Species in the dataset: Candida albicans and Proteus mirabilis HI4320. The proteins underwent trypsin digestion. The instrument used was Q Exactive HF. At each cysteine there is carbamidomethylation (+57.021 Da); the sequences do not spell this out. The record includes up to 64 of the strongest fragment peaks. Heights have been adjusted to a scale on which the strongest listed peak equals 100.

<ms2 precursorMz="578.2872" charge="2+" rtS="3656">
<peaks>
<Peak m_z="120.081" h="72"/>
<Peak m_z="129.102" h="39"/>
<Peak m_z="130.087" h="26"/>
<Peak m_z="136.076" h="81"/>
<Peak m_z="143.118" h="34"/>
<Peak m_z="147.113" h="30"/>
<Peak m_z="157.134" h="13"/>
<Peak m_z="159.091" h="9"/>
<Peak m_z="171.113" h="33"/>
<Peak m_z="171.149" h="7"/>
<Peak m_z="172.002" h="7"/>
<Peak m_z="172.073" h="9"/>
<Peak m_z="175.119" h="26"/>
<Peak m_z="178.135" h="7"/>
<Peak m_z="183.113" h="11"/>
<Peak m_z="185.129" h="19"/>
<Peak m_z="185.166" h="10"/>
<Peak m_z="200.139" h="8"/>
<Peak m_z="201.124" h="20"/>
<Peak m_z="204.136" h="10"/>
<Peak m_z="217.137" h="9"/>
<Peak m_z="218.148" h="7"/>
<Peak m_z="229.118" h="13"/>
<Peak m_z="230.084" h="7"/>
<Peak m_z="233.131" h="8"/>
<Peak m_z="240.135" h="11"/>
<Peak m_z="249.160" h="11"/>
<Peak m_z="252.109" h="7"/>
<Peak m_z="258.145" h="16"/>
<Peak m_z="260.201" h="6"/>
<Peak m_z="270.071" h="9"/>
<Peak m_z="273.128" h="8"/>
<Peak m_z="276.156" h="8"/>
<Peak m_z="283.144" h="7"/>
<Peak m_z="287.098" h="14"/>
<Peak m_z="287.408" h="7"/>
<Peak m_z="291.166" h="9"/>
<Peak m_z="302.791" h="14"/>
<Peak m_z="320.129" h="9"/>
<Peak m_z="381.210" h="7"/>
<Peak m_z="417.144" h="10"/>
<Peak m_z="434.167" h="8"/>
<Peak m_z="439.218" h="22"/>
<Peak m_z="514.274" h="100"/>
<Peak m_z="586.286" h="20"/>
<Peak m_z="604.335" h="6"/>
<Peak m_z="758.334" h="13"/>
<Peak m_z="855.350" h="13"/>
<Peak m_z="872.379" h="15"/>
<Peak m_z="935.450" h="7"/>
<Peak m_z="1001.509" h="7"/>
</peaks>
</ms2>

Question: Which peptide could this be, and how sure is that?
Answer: LGINGDFYEK
P(correct): 0.99
Not ruled out: -

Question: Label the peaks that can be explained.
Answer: 120.081 F immonium, 129.102 y1-H2O+, 130.087 y1-NH3+, 136.076 Y immonium, 143.118 a2+, 147.113 y1+, 171.113 b2+, 172.073 internal NG, 258.145 y2-H2O+, 276.156 y2+, 287.098 internal NGD, 381.210 b4-NH3+, 434.167 internal NGDF, 439.218 y3+, 586.286 y4+, 758.334 y6+, 855.350 y7-NH3+, 872.379 y7+